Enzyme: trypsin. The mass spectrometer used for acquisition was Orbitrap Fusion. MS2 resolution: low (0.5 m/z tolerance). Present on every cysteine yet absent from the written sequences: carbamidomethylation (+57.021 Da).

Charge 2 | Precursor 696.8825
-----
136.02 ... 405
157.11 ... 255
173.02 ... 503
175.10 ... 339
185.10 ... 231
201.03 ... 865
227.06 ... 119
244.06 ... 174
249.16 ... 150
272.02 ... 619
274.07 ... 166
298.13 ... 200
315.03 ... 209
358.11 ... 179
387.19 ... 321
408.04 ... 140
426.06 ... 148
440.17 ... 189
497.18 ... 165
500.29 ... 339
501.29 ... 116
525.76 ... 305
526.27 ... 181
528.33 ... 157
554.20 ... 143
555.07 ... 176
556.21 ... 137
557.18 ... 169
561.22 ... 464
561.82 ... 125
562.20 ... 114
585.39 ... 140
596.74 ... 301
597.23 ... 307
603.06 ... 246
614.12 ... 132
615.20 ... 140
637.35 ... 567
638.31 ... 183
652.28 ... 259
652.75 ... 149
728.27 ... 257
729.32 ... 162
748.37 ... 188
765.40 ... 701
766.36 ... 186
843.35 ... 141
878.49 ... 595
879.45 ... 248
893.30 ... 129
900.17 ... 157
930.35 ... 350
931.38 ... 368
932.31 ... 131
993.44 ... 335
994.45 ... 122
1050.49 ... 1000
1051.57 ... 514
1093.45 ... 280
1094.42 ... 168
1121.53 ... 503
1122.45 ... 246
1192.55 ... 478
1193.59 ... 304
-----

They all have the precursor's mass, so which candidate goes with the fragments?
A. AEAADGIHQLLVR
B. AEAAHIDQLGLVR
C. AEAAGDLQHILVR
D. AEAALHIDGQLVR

Option: C; peptide: AEAAGDLQHILVR. Matching the b and y ions to the spectrum gives 16 for A, 12 for B, 19 for C and 13 for D.

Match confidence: 99%
Marked peaks:
y1 175.10
y2 274.07
y3 387.19
y4 500.29
y5 637.35
y6 765.40
y7 878.49
y8 993.44
y9 1050.49
y9^2 525.76
y10 1121.53
y10^2 561.22
y11 1192.55
y11^2 597.23
b2 201.03
b3 272.02
b9 893.30
y1-H2O 157.11
y6-NH3 748.37
a2 173.02
a3 244.06
a4 315.03
a8 728.27
y8^2 or b6-H2O 497.18
y4 13C 501.29
y5 13C 638.31
y6 13C 766.36
y7 13C 879.45
y8 13C 994.45
y9 13C 1051.57
y10 13C 1122.45
y11 13C 1193.59